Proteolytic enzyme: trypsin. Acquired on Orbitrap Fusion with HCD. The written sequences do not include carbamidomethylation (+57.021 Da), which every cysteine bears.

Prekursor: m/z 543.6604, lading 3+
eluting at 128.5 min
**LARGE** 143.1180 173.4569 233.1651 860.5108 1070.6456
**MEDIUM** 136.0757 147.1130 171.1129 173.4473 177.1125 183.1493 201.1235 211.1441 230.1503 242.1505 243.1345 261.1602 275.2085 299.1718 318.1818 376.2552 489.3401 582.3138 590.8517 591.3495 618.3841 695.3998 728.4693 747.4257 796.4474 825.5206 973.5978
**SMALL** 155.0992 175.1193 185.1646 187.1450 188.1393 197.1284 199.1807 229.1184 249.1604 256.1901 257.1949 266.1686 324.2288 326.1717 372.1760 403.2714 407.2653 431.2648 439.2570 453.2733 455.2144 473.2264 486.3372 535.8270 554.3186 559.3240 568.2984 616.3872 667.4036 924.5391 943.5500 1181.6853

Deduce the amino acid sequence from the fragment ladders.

The neutral mass calculated from the precursor m/z 543.6604 and charge 3+ is 1627.959 Da.

y series, read from the C-terminus, starting from water plus a proton (19.018):
y1 147.1130: +128.0952 = K
y2 275.2085: +128.0955 = K
y3 376.2552: +101.0467 = T
y4 489.3401: +113.0849 = L/I
y5 618.3841: +129.0440 = E
y6 747.4257: +129.0416 = E
y7 860.5108: +113.0851 = L/I
y8 973.5978: +113.0870 = L/I
y9 1070.6456: +97.0478 = P
How far from the last y ion to MH+? 558.32 = a gap, left open

b-ion ladder, read starting at the N-terminus, from a single proton (1.007):
b2 261.1602: +260.1529 = a gap that may be F + L/I (this step gives no order)
b3 318.1818: +57.0216 = G
b4 431.2648: +113.0830 = L/I
b5 559.3240: +128.0592 = Q

From these steps alone: [260.1529]GLQPLLEELTKK. L stands for leucine or isoleucine, which have the same mass.

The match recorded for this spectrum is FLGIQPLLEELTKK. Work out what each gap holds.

FL weighs 260.152, for the gap of 260.1529.
Its calculated mass is 1627.955 Da, and the precursor gives 1627.959.

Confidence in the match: very strong, 99%
Marked peaks:
1070.6456  y9
233.1651  a2
143.1180  int(LG-CO)
860.5108  y7
591.3495  y10-H2O^2 iso1
171.1129  int(LG)
183.1493  int(PL-CO)
261.1602  b2
747.4257  y6
299.1718  int(GIQ)
590.8517  y10-H2O^2
147.1130  y1
230.1503  int(TK)
318.1818  b3
211.1441  int(PL)
376.2552  y3
618.3841  y5
275.2085  y2
243.1345  int(LE)
695.3998  int(PLLEEL)
242.1505  int(IQ)
489.3401  y4
973.5978  y8
582.3138  int(PLLEE)
535.8270  y9^2
1181.6853  y10-NH3
403.2714  a4
453.2733  int(PLLE)
372.1760  int(LEE)
559.3240  b5
473.2264  int(EELT)
431.2648  b4
324.2288  int(PLL)